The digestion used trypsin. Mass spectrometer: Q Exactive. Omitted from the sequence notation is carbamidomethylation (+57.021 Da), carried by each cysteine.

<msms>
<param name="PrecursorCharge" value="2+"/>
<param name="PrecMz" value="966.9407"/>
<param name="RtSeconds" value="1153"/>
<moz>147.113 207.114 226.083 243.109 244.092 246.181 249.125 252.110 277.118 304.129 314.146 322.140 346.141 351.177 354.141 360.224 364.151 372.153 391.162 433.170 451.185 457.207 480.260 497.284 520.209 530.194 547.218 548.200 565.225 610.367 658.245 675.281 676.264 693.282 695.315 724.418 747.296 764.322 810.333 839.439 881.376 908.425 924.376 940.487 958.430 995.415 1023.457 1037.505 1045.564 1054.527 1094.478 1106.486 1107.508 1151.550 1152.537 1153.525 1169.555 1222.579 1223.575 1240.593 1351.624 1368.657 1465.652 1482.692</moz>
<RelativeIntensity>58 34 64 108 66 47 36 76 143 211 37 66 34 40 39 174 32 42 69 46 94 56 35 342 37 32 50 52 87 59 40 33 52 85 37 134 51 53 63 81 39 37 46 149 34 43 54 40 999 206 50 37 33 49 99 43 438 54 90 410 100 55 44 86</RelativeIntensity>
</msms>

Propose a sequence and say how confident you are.
1. SSFENQAN[+0.9840]NTDNIHNVK | 0.95

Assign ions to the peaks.
147.113 y1, 226.083 int EN-H2O, 243.109 int NQ, 244.092 int EN, 246.181 y2, 249.125 int FE-CO, 252.110 int HN, 277.118 int FE, 304.129 b3-H2O, 314.146 int NQA, 322.140 b3, 346.141 int SFE-H2O, 351.177 int HNV, 354.141 int ENQ-H2O, 360.224 y3, 364.151 int SFE, 372.153 int ENQ, 391.162 int FEN, 433.170 b4-H2O, 451.185 b4, 480.260 y4-NH3, 497.284 y4, 547.218 b5-H2O, 548.200 b5-NH3, 565.225 b5, 610.367 y5, 675.281 b6-H2O, 676.264 b6-NH3, 693.282 b6, 747.296 b7-NH3, 764.322 b7, 839.439 y7, 940.487 y8, 958.430 parent-NH3 2+, 1037.505 y9-NH3, 1054.527 y9, 1151.550 y10-H2O, 1152.537 y10-NH3, 1169.555 y10, 1222.579 y11-H2O, 1223.575 y11-NH3, 1240.593 y11, 1351.624 y12-NH3, 1368.657 y12, 1482.692 y13

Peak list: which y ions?
y1, y2, y3, y4, y5, y7, y8, y9, y10, y11, y12 and y13.

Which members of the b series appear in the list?
b3, b4, b5, b6 and b7.

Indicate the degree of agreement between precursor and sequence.
Theoretical m/z 966.9378; mass error +3.1 ppm.

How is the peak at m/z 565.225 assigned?
The ion b5 gives the peak at m/z 565.225; it corresponds to the first 5 residues (SSFEN), charge 1+.